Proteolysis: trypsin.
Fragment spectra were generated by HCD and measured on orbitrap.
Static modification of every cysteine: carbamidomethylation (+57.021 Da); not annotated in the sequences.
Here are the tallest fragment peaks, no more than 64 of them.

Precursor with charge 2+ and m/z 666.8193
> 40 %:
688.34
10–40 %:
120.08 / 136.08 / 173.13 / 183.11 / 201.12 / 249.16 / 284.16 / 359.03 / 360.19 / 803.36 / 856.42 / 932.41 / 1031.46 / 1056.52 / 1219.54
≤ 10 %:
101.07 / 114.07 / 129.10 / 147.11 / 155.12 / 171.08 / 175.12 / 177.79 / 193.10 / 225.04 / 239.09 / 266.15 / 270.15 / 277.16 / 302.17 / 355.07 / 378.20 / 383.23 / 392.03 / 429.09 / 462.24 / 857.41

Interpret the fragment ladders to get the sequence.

Precursor m/z 666.8193 at 2+ works out to 1331.624 Da neutral mass.

Reading the y ions from the C-terminus, with water plus a proton (19.018) as the start:
y1 175.12: +156.10 = R
y3 462.24: +287.12 = possibly T + W (order not shown)
y5 688.34: +226.10 = possibly E + P (order not shown)
y6 803.36: +115.02 = D
y7 932.41: +129.05 = E
y8 1031.46: +99.05 = V
y10 1219.54: +188.08 = possibly G + M, or S + T (order not shown)
Difference between MH+ and the last y ion: 113.09 = L/I

b-ion ladder, read starting at the N-terminus, from a single proton (1.007):
b2 201.12: +200.11 = possibly L/I + S, or T + V (order not shown)
b3 302.17: +101.05 = T

The complement of y 1219.54 lies 87.02 from b 201.12: S

Putting the steps together: LSTVED{226.10}{287.12}R. This is not a full sequence. L is written for L/I.

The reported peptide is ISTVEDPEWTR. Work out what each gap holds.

PE accounts for the 226.10 gap (calc. 226.095).
WT accounts for the 287.12 gap (calc. 287.127).
Calculated mass 1331.636 Da; observed 1331.624 Da.

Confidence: 90%
What each peak is: a2 173.13 | y1 175.12 | b2-18 183.11 | b2 201.12 | b3-18 284.16 | b3 302.17 | b4-18 383.23 | y3 462.24 | y5 688.34 | y6 803.36 | y7 932.41 | y8 1031.46 | y10 1219.54